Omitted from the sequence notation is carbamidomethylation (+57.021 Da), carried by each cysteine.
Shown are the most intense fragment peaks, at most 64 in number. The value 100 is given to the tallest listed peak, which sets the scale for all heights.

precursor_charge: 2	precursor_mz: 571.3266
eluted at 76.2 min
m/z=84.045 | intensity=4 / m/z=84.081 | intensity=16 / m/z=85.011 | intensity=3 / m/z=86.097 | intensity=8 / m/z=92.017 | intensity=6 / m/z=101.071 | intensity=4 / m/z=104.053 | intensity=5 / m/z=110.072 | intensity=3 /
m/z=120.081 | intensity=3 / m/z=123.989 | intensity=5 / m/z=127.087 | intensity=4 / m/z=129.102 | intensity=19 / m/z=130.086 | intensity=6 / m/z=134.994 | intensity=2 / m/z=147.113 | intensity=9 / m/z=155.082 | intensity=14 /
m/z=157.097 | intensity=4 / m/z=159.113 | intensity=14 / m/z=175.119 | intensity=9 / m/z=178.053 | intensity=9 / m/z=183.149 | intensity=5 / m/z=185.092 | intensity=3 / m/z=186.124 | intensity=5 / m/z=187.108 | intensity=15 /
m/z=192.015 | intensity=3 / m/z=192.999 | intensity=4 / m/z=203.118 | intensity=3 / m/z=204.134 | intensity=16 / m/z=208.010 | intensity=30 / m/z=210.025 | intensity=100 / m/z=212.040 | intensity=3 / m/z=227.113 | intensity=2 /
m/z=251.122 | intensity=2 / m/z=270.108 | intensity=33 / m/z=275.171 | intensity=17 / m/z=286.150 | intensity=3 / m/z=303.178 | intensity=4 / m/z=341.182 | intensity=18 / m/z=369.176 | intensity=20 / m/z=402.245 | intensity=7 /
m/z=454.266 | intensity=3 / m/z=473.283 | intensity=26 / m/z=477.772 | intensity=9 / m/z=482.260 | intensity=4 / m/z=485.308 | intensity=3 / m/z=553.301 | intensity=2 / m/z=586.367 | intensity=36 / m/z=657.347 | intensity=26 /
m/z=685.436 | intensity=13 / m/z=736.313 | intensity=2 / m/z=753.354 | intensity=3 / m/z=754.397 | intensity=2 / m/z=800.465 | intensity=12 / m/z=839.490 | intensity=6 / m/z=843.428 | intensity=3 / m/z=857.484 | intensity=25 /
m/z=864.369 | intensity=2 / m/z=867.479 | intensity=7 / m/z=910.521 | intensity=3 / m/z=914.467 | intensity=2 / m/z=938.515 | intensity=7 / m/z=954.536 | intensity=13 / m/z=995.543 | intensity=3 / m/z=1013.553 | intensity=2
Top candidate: SRIWNPIAGK
Confidence: 90%
Close rivals: none found
Modifications: none; Calculated monoisotopic mass: 1140.6404 Da; Precursor mass error: -1.5 ppm; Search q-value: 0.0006; Neutral mass: 1140.639 Da
Fragment matches:
147.113 → y1
204.134 → y2
275.171 → y3
485.308 → y5
657.347 → b5
754.397 → b6
867.479 → b7
938.515 → b8
995.543 → b9
129.102 → y1-H2O
130.086 → y1-NH3
186.124 → y2-H2O
187.108 → y2-NH3
227.113 → b2-NH3
839.490 → a7
910.521 → a8
84.081 → imm(K-NH3)
86.097 → imm(L/I)
Probably co-isolated: VSPGDVIAVQR, charge 2, m/z 570.82; its peaks: y1 175.119, y2 303.178, b4 341.182, y3 402.245, y4 473.283, y5 586.367, y6 685.436, y7 800.465, y8 857.484, y9 954.536

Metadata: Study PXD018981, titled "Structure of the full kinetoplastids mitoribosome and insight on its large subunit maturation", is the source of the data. Species listed for the study: Leishmania tarentolae and Trypanosoma cruzi cruzi. Digest: trypsin. Analysis was carried out on Q Exactive.